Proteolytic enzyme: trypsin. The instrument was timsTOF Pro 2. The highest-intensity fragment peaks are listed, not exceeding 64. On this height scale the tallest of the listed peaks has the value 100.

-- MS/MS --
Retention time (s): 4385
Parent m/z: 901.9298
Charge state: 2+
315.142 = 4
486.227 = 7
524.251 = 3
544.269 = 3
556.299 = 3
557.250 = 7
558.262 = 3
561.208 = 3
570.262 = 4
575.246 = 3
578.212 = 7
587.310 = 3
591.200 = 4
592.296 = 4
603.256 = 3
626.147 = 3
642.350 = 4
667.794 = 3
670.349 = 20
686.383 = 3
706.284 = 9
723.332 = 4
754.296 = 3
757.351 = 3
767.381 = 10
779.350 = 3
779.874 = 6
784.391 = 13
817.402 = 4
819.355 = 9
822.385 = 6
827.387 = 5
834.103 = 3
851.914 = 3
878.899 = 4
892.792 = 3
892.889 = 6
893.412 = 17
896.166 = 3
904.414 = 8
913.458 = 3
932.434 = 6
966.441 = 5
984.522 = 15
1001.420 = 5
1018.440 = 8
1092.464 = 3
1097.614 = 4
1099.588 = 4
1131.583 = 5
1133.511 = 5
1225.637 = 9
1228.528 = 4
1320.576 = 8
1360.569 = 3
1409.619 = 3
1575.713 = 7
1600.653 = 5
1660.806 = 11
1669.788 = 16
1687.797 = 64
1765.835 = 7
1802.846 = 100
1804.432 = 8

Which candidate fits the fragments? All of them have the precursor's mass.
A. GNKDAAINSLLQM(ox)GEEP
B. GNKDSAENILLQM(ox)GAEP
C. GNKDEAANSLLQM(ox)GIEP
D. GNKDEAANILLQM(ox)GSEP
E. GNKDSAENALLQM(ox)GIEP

Option A, GNKDAAINSLLQM(ox)GEEP. The b and y ion matches total 13 for A, 2 for B, 3 for C, 2 for D and 3 for E.

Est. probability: 99%
Marked peaks:
486.227,b5
578.212,y5
670.349,b7
706.284,y6
767.381,b8-NH3
779.874,b15++
784.391,b8
819.355,y7
893.412,parent-NH3++
932.434,y8
984.522,b10
1097.614,b11
1133.511,y10
1225.637,b12
1669.788,b16-H2O
1687.797,b16
1802.846,parent